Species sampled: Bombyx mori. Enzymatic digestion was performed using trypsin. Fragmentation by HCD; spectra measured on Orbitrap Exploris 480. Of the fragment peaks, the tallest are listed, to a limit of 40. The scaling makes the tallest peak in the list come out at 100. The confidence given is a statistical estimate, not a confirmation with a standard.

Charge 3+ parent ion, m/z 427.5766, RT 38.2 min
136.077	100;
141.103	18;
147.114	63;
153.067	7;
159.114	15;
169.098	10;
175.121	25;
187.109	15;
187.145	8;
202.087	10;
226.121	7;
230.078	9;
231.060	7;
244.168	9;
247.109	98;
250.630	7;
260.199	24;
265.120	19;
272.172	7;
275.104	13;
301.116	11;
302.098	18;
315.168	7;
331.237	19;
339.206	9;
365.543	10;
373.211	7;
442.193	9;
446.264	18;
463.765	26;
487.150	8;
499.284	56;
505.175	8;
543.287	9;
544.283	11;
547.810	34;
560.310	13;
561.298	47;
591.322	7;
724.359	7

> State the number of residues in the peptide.
12 residues.

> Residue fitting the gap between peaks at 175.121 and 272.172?
They sit 97.051 apart, and that matches proline (P) (residue mass 97.053).

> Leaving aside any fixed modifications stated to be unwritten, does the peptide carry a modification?
No modifications to list.

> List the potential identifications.
VSPAGENVVRPR
Est. probability: 99%

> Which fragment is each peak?
y9(2+) at 499.284, y10(2+) at 547.810, y8(2+) at 463.765, y1 at 175.121, b2 at 187.109, a2 at 159.114, int GEN at 301.116, y10(3+) at 365.543, b2-H2O at 169.098, y11(2+) at 591.322, y2 at 272.172, int PAG at 226.121